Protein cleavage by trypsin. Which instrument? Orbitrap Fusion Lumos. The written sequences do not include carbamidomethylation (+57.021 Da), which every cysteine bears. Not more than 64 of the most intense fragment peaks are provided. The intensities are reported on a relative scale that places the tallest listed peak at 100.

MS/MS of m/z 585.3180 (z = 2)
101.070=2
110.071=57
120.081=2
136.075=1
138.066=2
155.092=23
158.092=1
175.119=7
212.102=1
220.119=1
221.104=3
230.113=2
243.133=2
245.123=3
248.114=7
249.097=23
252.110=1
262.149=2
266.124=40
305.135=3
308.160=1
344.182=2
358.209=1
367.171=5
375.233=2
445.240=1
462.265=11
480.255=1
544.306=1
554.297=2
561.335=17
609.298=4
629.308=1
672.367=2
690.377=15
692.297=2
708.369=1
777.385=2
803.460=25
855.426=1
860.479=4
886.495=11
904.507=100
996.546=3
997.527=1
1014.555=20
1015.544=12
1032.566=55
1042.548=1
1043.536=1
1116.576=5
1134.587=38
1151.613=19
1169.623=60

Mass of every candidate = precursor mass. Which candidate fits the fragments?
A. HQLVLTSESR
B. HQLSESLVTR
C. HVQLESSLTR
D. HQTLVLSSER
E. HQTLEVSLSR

Result: E, HQTLEVSLSR. In terms of matched b and y ions, the counts are 5 for A, 5 for B, 2 for C, 8 for D and 14 for E.

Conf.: 99%
Interpreted peaks: y8 904.507, p 1169.623, H immonium 110.071, y9 1032.566, b2 266.124, y7 803.460, b2-NH3 249.097, y9-H2O 1014.555, y5 561.335, y6 690.377, y9-NH3 1015.544, y8-H2O 886.495, y4 462.265, y1 175.119, b2-H2O 248.114, b3 367.171, b5 609.298, y2-NH3 245.123, y2 262.149, internal-QT 230.113, y6-H2O 672.367, b7-H2O 777.385, internal-LE 243.133, Q immonium 101.070, internal-TLE 344.182, y3 375.233, b6 708.369, internal-QT-H2O 212.102, y4-NH3 445.240, b4 480.255, y3-NH3 358.209, y1-NH3 158.092, y5-NH3 544.306